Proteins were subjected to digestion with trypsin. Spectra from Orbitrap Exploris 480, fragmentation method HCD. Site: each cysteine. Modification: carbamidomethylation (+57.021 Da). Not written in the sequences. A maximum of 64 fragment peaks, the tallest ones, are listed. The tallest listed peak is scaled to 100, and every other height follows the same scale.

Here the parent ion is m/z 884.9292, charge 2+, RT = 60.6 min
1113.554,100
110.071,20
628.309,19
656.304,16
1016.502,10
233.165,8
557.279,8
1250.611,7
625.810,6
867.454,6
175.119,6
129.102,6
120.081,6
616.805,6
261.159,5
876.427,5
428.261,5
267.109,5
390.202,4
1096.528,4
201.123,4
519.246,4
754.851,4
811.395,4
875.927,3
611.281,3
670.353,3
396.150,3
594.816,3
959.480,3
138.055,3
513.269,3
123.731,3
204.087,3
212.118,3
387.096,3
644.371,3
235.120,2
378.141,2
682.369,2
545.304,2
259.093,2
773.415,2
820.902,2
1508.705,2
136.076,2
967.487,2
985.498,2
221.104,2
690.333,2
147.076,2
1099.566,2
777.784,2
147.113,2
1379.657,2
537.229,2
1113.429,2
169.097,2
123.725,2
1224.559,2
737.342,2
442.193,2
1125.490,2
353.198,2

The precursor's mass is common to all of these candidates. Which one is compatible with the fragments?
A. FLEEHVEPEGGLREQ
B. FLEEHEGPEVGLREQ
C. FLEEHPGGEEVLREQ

Best fit: C
Matching the b and y ions to the spectrum gives 16 for A, 16 for B and 21 for C.

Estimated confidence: almost certain
Peak labels: 110.071 is H immonium; 120.081 is F immonium; 147.076 is y1; 233.165 is a2; 235.120 is int. HP; 259.093 is y2-NH3; 261.159 is b2; 267.109 is int. EH; 378.141 is int. EEH-H2O; 390.202 is b3; 396.150 is int. EEH; 519.246 is b4; 545.304 is y4; 557.279 is y10++; 616.805 is y11-H2O++; 625.810 is y11++; 628.309 is a5; 644.371 is y5; 656.304 is b5; 690.333 is y12++; 754.851 is y13++; 773.415 is y6; 811.395 is y14++; 875.927 is parent-H2O++; 876.427 is parent-H2O++ iso1; 959.480 is y8; 1016.502 is y9; 1096.528 is y10-NH3; 1113.554 is y10; 1125.490 is b10; 1224.559 is b11; 1250.611 is y11; 1379.657 is y12; 1508.705 is y13